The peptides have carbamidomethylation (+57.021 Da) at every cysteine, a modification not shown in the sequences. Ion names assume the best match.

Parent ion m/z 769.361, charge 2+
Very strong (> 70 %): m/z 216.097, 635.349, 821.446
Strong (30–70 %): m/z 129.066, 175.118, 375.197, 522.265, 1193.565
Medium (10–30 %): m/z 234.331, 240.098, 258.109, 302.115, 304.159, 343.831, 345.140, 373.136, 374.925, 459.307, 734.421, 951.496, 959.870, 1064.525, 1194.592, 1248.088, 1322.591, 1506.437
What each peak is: 175.12 [y1+], 304.16 [y2+], 375.20 [y3+], 522.27 [y4+], 635.35 [y5+], 734.42 [y6+], 821.45 [y7+], 1064.53 [y9+], 1193.57 [y10+], 216.10 [b2+], 345.14 [b3+], 373.14 [int(NEE)]
First choice: TNEENESVLFAER - 99%
PTMs: none
Theoretical neutral mass: 1536.7056 Da
Cleavages seen: 10 of 12
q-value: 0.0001
Source protein: RanBD1 domain-containing protein (TRIADDRAFT_6846, B3RJL7)
Protein positions: 17-29

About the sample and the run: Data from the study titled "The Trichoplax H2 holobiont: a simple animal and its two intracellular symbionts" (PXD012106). Sample origin: Trichoplax sp. H2. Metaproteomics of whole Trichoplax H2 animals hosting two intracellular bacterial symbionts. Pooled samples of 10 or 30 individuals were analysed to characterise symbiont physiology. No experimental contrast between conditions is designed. Sample conditions: material: whole animals. Digestion was done with trypsin. Spectra from Q Exactive, fragmentation method HCD.